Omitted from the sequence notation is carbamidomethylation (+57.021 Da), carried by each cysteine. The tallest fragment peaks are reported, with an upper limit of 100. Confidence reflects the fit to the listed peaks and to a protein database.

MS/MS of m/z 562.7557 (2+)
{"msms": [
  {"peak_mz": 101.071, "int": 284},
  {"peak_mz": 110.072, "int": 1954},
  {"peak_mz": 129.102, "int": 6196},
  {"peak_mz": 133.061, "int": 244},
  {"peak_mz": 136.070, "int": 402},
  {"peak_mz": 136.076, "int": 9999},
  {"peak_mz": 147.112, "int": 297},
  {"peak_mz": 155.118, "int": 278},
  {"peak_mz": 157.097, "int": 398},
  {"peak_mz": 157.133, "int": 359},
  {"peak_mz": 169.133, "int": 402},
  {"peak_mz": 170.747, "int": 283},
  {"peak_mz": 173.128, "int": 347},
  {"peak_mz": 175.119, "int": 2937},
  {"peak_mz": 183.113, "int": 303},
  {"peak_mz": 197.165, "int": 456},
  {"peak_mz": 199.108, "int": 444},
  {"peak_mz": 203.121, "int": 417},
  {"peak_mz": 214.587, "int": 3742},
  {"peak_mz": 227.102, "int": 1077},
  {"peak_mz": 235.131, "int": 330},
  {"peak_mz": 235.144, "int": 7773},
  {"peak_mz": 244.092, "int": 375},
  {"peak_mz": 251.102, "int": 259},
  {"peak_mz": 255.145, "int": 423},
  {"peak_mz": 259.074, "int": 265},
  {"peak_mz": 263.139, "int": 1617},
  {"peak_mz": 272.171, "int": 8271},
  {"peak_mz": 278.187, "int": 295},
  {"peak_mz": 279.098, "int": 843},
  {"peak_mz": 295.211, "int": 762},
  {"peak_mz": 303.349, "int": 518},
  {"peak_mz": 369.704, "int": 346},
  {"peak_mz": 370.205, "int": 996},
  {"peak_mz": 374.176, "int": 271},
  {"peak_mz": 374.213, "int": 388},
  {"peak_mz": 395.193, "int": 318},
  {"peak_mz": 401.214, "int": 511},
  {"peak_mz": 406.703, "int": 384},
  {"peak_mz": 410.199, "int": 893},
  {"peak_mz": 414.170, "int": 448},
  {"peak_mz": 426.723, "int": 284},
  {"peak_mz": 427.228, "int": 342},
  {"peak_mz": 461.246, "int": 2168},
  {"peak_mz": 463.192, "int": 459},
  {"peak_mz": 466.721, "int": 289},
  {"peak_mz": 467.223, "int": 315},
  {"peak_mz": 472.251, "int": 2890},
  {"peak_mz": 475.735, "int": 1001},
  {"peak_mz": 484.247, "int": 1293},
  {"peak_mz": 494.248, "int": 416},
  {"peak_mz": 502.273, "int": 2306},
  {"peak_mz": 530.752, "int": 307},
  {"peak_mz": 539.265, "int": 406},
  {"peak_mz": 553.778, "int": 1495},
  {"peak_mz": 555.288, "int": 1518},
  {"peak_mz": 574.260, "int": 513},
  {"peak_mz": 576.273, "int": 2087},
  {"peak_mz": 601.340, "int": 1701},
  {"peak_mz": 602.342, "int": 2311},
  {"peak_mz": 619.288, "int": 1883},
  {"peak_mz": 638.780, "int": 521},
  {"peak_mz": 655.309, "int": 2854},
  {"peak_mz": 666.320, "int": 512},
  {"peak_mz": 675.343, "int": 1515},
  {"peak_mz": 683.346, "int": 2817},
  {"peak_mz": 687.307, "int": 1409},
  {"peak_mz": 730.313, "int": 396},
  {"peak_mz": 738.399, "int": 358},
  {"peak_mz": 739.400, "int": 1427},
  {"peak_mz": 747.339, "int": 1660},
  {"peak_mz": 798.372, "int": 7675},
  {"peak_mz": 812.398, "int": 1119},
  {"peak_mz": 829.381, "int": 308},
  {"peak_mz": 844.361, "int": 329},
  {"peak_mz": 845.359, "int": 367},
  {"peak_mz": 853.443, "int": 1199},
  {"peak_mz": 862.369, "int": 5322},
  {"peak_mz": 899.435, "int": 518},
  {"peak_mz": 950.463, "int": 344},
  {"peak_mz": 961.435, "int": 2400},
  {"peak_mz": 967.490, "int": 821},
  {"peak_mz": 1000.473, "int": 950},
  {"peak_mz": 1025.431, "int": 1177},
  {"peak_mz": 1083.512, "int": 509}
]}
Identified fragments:
ion	m/z
immonium Y	136.076
y(2)	272.171
a(2)	235.144
y(7)-CH4SO	798.372
y(7)	862.369
y(1)	175.119
y(4)	472.251
y(6)-CH4SO	683.346
y(8)-CH4SO	961.435
y(5)	619.288
y(6)	747.339
b(2)	263.139
y(5)-CH4SO	555.288
y(8)	1025.431
y(3)	401.214
y(2)-NH3	255.145
y(6)-NH3	730.313
y(7)-H2O	844.361
precursor-CH4SO 2+	530.752
immonium Q	101.071
y(6) 2+	374.176
Candidates, best first:
1. VYDQM(+15.99)AEPR	almost certain
Mods: oxidation on M5
Molecular formula: C47H73N13O17S
Calculated monoisotopic mass: 1123.4968 Da
Precursor mass error: +0.0 ppm
Intensity explained: 51%
Bonds covered: 8 of 8
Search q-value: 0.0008

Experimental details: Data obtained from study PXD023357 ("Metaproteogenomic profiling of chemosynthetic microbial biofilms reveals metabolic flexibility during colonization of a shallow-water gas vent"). Experimental condition: organism: microbial mat metagenome (Epsilon- and Gammaproteobacteria); material: filamentous microbial biofilm; setting: shallow-water marine gas vent, about 3 m depth; extract: total protein, Laemmli buffer and urea, in-gel trypsin digest; method: label-free nanoLC-MS/MS, C18, Q Exactive HF, data-dependent acquisition. Proteolysis was carried out with trypsin.